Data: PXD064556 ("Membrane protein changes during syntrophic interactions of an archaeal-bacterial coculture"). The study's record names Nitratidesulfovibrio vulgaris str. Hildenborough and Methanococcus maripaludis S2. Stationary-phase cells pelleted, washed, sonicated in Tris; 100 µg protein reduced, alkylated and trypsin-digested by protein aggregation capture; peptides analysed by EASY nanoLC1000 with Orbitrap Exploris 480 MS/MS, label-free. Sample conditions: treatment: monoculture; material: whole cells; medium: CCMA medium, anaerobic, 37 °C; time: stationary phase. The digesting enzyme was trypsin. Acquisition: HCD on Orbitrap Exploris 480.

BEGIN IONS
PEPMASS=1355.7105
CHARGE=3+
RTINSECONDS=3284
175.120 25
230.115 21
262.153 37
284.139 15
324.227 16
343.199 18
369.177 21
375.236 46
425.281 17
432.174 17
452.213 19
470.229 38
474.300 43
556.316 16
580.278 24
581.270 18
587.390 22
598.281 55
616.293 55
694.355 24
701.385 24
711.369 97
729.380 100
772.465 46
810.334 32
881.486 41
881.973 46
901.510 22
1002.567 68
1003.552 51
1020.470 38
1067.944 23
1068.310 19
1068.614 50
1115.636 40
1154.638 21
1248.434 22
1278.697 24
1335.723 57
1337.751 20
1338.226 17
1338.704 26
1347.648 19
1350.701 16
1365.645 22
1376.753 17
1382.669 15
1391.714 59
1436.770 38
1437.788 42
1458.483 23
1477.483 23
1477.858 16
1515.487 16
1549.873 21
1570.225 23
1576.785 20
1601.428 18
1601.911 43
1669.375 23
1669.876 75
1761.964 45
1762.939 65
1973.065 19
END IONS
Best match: EGTVTQIPILTM(ox)PDDDITHPIPDLTGYITEGQIVLSR
Match confidence: high
Chemical formula: C179H290N44O61S | Monoisotopic mass: 4064.0664 Da | Matched intensity: 49% | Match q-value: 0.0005 | Precursor neutral mass: 4064.110 Da
Marked peaks:
y1 175.120
int. TQ 230.115
y2 262.153
int. IPI 324.227
int. TQI 343.199
b4-18 369.177
y3 375.236
b5-18 470.229
y4 474.300
y5 587.390
b6-18 598.281
b6 616.293
a7 701.385
b7-18 711.369
b7 729.380
y7 772.465
y16^2 881.486
y8 901.510
y9 1002.567
y10 1115.636
y11 1278.697
y12 1335.723
y13 1436.770
y14 1549.873
y16 1761.964